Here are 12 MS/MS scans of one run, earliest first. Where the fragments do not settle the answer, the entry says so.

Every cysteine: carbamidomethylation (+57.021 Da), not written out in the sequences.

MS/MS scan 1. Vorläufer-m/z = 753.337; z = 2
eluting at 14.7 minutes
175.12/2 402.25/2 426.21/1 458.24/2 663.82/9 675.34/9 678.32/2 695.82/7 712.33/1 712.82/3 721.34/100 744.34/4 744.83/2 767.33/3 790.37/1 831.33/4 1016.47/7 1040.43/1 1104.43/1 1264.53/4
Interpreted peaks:
721.34 p-64^2+
675.34 y7
663.82 y13-64^2+
695.82 y13^2+
1016.47 y10
744.34 p-18^2+
831.33 b7
767.33 b7-64
402.25 y4
175.12 y1
744.83 p-17^2+
790.37 y8
1040.43 b10-64
426.21 b4-64
1104.43 b10
Best candidate: DAM[Oxidation]RPEDGSEGGIR
Probability: 0.90
Matched intensity: 93%
Backbone bonds with an ion: 6 of 13
Protein: aspartate--tRNA ligase (TGME49_202530, S8F9A0)
Organism: Toxoplasma gondii
Order taken from the database: A2-R4, P5-E6, G8-E10, G11-I13

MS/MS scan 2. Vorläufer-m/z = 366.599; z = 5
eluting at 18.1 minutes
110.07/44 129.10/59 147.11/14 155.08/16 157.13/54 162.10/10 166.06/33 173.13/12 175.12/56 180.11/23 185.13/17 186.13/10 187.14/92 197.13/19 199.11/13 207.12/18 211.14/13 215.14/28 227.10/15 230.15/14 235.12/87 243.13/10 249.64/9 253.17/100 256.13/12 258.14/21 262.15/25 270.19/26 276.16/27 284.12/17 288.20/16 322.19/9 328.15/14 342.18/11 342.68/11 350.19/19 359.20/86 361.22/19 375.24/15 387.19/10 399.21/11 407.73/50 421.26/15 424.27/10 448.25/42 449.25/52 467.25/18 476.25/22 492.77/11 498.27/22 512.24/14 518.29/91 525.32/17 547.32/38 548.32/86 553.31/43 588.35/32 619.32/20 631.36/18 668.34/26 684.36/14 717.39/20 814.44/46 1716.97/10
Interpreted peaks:
253.17 b2-17
359.20 y3
175.12 y1
407.73 y7^2+
814.44 y7
110.07 imm H
553.31 b5
588.35 y5
270.19 b2
262.15 y2
180.11 y3^2+
476.25 y8^2+
717.39 y6
350.19 y9^3+
467.25 y8-18^2+
525.32 a5
284.12 PGE internal
512.24 PGEID internal
328.15 PET internal
399.21 y7-17^2+
342.18 y3-17
424.27 b4
Best candidate: LRPGEIDPHPETKPSR
Probability: 0.99
Matched intensity: 38%
Backbone bonds with an ion: 11 of 15
Protein: Myb family DNA-binding domain-containing protein (TGME49_275480, S8GDA5)
Organism: Toxoplasma gondii
Order taken from the database: L1-R2, P3-G4, I6-D7, T12-K13

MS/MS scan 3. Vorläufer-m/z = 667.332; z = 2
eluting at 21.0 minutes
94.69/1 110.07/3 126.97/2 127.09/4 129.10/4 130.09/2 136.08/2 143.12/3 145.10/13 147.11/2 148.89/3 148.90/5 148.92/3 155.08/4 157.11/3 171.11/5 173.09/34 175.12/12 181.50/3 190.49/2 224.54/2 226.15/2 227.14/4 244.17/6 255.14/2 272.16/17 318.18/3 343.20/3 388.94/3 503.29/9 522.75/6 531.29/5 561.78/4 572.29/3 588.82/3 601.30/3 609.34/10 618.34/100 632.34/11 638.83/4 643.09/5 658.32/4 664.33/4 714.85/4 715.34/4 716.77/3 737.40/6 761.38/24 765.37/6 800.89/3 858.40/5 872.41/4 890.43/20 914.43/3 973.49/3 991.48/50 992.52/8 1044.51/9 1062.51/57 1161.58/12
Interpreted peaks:
1062.51 y9
991.48 y8
173.09 b2
761.38 y6
890.43 y7
272.16 b3
145.10 a2
1161.58 y10
175.12 y1
632.34 y5
503.29 y4
1044.51 y9-18
244.17 a3
522.75 y9-18^2+
171.11 AV internal
872.41 y7-18
155.08 b2-18
658.32 p-18^2+
572.29 y10-18^2+
157.11 y1-18
343.20 b4
143.12 AV-28 internal
Best candidate: TAVATEEETQVR
Probability: 0.99
Matched intensity: 57%
Backbone bonds with an ion: 8 of 11
Protein: AP2 domain transcription factor AP2XII-8 (AP2XII8, S8ESC0)
Organism: Toxoplasma gondii
Order taken from the database: T1-A2, T9-V11

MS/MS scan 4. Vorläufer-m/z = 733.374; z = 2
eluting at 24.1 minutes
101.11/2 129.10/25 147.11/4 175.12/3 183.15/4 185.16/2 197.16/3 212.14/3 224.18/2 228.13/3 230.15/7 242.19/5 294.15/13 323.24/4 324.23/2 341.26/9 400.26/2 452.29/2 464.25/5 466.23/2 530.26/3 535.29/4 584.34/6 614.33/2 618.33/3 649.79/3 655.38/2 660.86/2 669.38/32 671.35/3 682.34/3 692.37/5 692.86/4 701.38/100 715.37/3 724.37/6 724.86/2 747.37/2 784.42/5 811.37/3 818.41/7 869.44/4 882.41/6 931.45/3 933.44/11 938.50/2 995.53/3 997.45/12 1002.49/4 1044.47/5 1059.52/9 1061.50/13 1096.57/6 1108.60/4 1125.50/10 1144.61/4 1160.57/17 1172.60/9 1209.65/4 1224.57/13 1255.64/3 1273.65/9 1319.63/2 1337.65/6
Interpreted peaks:
701.38 p-64^2+
129.10 y1-18
1160.57 y11-64
294.15 y2
1224.57 y11
1061.50 y10-64
997.45 y9
933.44 y9-64
1125.50 y10
1172.60 b11
1273.65 y12-64
341.26 b3
1059.52 b10
818.41 y8-64
230.15 y2-64
882.41 y8
724.37 p-18^2+
1337.65 y12
584.34 b5
242.19 b2
464.25 y4
784.42 b7
323.24 b3-18
1002.49 b9
535.29 y5
1108.60 b11-64
147.11 y1
1144.61 a11
931.45 b8
811.37 y7
530.26 b10^2+
618.33 y6-64
682.34 y6
1255.64 b12-64
452.29 b4-17
724.86 p-17^2+
938.50 b9-64
466.23 b8^2+
224.18 b2-18
655.38 b6
747.37 y7-64
400.26 y4-64
324.23 b3-17
1319.63 b12
101.11 a1
Best candidate: KLVQDAEM[Oxidation]AGIM[Oxidation]K
Probability: 0.99
Matched intensity: 80%
Backbone bonds with an ion: 12 of 12
Protein: Sin3-associated polypeptide SAP18 (SAP18, S8F3I3)
Organism: Toxoplasma gondii
Order taken from the database: none

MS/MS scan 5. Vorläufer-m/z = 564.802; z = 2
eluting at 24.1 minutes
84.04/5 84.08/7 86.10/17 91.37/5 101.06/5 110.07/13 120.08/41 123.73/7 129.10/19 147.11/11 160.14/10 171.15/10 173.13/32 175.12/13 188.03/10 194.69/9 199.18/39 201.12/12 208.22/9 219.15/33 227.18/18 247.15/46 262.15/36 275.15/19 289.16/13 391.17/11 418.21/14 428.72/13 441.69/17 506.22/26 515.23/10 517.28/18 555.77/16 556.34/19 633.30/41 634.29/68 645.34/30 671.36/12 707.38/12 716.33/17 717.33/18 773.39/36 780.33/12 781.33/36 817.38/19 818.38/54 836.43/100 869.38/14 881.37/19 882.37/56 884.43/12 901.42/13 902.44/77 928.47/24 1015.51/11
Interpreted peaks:
902.44 y7
199.18 a2
773.39 y6
645.34 y5
227.18 b2
517.28 y4
86.10 imm L/I
418.21 y3
175.12 y1
289.16 y2
884.43 y7-18
1015.51 y8
84.04 imm E-18
Best candidate: LLEQQVENR
Probability: 0.99
Matched intensity: 24%
Backbone bonds with an ion: 8 of 8
Protein: KH domain protein (TGME49_320080, A0A125YV73)
Organism: Toxoplasma gondii
Order taken from the database: none

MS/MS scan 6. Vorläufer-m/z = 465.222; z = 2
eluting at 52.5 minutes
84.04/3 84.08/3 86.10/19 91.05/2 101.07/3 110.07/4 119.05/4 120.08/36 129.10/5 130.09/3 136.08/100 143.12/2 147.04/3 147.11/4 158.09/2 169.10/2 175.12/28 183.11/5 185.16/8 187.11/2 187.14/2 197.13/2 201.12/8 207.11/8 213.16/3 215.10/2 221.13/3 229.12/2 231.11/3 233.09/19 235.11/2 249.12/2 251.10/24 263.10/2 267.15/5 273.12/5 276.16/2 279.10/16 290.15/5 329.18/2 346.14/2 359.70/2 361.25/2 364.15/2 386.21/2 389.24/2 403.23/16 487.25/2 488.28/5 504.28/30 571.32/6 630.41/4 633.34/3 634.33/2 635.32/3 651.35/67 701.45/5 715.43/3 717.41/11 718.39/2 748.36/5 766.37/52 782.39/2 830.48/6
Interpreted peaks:
136.08 imm Y
651.35 y5
766.37 y6
120.08 imm F
504.28 y4
175.12 y1
251.10 a2
86.10 imm L/I
279.10 b2
403.23 y3
201.12 LD-28 internal
290.15 y2
273.12 y2-17
748.36 y6-18
221.13 FT-28 internal
633.34 y5-18
231.11 FT-18 internal
364.15 DFT internal
235.11 DF-28 internal
386.21 y3-17
158.09 y1-17
249.12 FT internal
487.25 y4-17
229.12 LD internal
263.10 DF internal
346.14 DFT-18 internal
Best candidate: YDFTLDR
Probability: 0.99
Matched intensity: 74%
Backbone bonds with an ion: 6 of 6
Protein: Bacterial surface antigen (D15) domain-containing protein (TGME49_205570, A0A125YGM2)
Organism: Toxoplasma gondii
Order taken from the database: none

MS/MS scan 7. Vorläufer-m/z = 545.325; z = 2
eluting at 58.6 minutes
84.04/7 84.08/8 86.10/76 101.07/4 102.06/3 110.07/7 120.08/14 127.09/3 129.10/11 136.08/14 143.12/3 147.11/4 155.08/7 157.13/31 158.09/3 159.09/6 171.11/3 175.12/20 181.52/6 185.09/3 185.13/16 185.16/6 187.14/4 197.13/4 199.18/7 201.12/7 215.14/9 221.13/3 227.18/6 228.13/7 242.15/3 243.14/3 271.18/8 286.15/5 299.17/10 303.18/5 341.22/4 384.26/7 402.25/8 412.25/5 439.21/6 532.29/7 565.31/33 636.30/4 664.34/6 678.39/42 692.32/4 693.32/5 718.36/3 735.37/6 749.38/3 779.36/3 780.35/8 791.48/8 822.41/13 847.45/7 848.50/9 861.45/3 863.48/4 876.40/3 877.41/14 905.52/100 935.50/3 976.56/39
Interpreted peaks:
905.52 y8
86.10 imm L/I
678.39 y5
976.56 y9
565.31 y4
157.13 a2
175.12 y1
185.13 b2
136.08 imm Y
299.17 b4
848.50 y7
402.25 y3
791.48 y6
271.18 a4
228.13 VQ internal
384.26 a5
84.04 imm Q-17
199.18 LL-28 internal
227.18 LL internal
303.18 y2
412.25 b5
286.15 y2-17
341.22 GGLL internal
101.07 imm Q
242.15 b3
158.09 y1-17
143.12 GL-28 internal
171.11 GL internal
Best candidate: LAGGLLYVQR
Probability: 0.99
Matched intensity: 70%
Backbone bonds with an ion: 9 of 9
Protein: ubiquitinyl hydrolase 1 (TGME49_315860, S8ETM4)
Organism: Toxoplasma gondii
Order taken from the database: none

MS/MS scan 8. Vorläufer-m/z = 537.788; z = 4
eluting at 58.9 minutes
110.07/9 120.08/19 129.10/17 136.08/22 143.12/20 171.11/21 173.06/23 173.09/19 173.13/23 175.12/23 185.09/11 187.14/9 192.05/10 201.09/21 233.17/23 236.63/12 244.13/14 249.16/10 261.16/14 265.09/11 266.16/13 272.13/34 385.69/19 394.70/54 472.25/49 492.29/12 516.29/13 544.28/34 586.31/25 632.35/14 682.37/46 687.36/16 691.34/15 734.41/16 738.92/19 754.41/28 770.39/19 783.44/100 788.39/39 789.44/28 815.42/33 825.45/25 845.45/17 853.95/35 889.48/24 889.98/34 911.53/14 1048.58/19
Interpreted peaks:
783.44 y7
472.25 y4
682.37 y12^2+
853.95 y15^2+
272.13 b3
889.98 y16^2+ iso1
789.44 y14^2+
889.48 y16^2+
173.06 b2
175.12 y1
201.09 AE internal
171.11 VA internal
143.12 VA-28 internal
1048.58 y9
173.09 AE-28 internal
738.92 y13^2+
845.45 y15-17^2+
911.53 y8
244.13 a3
266.16 HK internal
516.29 y9-17^2+
236.63 y4^2+
110.07 imm H
Best candidate: DGVVAETLTVDHKPTIPAER
Probability: 0.99
Matched intensity: 54%
Backbone bonds with an ion: 12 of 19
Protein: PP2C, putative (TGME49_281580, S8GP58)
Organism: Toxoplasma gondii
Order taken from the database: D1-G2, T9-D11, P14-I16, P17-E19

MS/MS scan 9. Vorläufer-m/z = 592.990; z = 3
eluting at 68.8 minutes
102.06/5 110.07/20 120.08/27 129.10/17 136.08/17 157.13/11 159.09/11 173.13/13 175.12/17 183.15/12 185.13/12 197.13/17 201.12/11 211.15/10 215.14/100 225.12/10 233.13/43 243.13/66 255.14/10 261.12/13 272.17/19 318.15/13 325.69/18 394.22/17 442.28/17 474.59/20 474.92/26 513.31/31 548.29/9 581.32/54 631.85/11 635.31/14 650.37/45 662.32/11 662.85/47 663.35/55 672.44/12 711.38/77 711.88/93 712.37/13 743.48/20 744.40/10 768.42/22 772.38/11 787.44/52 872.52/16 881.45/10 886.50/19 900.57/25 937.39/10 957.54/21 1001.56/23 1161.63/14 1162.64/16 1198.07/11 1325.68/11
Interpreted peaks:
215.14 a2
711.88 y13^2+ iso1
711.38 y13^2+
243.13 b2
663.35 y12^2+ iso1
581.32 y11^2+
787.44 y7
662.85 y12^2+
650.37 y6
233.13 PY-28 internal
513.31 y5
120.08 imm F
474.92 y13^3+ iso1
957.54 y9
110.07 imm H
474.59 y13^3+
886.50 y8
272.17 y2
325.69 y6^2+
136.08 imm Y
175.12 y1
442.28 y4
394.22 y7^2+
1162.64 y11 iso1
1161.63 y11
318.15 PYG internal
261.12 PY internal
183.15 LP-28 internal
225.12 b2-18
744.40 b14-18^2+
211.15 LP internal
255.14 y2-17
102.06 a1
Best candidate: ELLPYGFAVHHAGLPR
Probability: 0.99
Matched intensity: 76%
Backbone bonds with an ion: 12 of 15
Protein: Activating signal cointegrator 1 complex subunit 3 family 1 ASCC3L1, putative (TGME49_223390, S8G5E6)
Organism: Toxoplasma gondii
Order taken from the database: E1-L2, G6-F7, G13-L14

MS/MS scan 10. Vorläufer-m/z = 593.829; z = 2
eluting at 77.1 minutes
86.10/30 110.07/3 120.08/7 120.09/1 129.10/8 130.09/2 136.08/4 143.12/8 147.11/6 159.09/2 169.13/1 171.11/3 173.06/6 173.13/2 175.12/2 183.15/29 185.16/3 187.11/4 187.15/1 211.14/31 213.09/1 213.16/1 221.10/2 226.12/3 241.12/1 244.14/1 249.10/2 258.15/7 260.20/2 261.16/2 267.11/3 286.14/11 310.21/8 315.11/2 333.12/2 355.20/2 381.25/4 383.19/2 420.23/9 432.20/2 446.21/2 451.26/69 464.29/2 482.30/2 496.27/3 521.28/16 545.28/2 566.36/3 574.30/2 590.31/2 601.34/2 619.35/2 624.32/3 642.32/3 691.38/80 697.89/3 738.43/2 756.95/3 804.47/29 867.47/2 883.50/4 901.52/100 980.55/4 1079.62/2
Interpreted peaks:
901.52 y8
691.38 y6
451.26 y8^2+
211.14 LP internal
86.10 imm L/I
804.47 y7
183.15 LP-28 internal
521.28 y4
286.14 b3
420.23 y3
143.12 GL-28 internal
310.21 PLV internal
129.10 y1-18
258.15 a3
173.06 b2
147.11 y1
381.25 GLPL internal
883.50 y8-18
171.11 GL internal
642.32 PLVATC internal
185.16 LV-28 internal
496.27 b5
574.30 y5-18
260.20 y2
333.12 ATC internal
355.20 a4
446.21 ATCL internal
130.09 y1-17
482.30 PLVAT internal
383.19 b4
213.16 LV internal
Best candidate: DGLPLVATCLK
Probability: 0.99
Matched intensity: 86%
Backbone bonds with an ion: 8 of 10
Protein: Uncharacterized protein (TGME49_309760, A0A125YL18)
Organism: Toxoplasma gondii
Order taken from the database: D1-G2, V6-A7

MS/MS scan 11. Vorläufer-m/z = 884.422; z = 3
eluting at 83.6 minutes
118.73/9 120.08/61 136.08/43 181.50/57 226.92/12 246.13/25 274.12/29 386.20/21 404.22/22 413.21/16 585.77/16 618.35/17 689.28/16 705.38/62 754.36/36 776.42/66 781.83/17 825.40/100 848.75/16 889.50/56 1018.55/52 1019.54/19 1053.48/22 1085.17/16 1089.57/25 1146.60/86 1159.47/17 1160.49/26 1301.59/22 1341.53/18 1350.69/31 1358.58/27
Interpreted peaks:
825.40 b7
1146.60 y11
776.42 y7
705.38 y6
120.08 imm F
889.50 y8
1018.55 y9
754.36 b6
1350.69 y13
274.12 b2
1358.58 b12
1089.57 y10
246.13 a2
1301.59 b11
404.22 y3
386.20 y3-18
618.35 y5
585.77 b10^2+
Best candidate: CLITHEAPM[Oxidation]TMGFGAELASTIQEK
Probability: 0.60
Alternative assignments: CLITHEAPMTM[Oxidation]GFGAELASTIQEK (0.40)
The fragments leave the site open.
Protein: 3-methyl-2-oxobutanoate dehydrogenase (2-methylpropanoyl-transferring) (TGME49_314400, A0A125YX31)
Organism: Toxoplasma gondii

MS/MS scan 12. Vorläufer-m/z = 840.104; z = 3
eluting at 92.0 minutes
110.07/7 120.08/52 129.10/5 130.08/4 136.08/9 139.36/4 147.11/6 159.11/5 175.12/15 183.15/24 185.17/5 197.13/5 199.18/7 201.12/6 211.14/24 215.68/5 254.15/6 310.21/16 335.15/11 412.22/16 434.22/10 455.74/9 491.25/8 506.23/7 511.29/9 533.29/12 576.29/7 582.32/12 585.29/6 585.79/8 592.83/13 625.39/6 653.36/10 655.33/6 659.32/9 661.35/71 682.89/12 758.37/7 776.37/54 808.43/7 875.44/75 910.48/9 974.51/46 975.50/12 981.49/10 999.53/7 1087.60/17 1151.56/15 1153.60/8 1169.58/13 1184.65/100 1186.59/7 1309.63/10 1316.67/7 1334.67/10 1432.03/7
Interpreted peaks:
1184.65 y11
875.44 y8
661.35 y6
776.37 y7
120.08 imm F
974.51 y9
183.15 PL-28 internal
211.14 PL internal
1087.60 y10
310.21 PLV internal
412.22 b5
175.12 y1
1169.58 b14-18
592.83 y11^2+
533.29 y4
582.32 b7
335.15 y2
653.36 b8
434.22 y3
981.49 b12-18
1334.67 b15
511.29 b6
758.37 y7-18
Best candidate: GPTGVVAATSSASTFPLVVDGAVVCR
Probability: 0.99
Matched intensity: 72%
Backbone bonds with an ion: 14 of 25
Protein: DNA-directed RNA polymerase subunit beta (POLR1B, S8F8D7)
Organism: Toxoplasma gondii
Order taken from the database: G1-V5, T9-F15, G21-A22

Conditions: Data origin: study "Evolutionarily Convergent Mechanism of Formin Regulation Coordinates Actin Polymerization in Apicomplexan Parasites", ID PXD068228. The biological material was derived from Toxoplasma gondii ME49. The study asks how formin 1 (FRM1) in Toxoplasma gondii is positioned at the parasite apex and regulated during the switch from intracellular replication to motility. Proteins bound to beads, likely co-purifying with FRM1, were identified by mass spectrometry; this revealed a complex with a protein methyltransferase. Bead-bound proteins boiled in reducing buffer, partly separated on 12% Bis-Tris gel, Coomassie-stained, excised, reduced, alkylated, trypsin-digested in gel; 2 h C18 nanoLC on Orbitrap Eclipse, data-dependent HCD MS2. The protease here was trypsin. Instrument = Orbitrap Eclipse.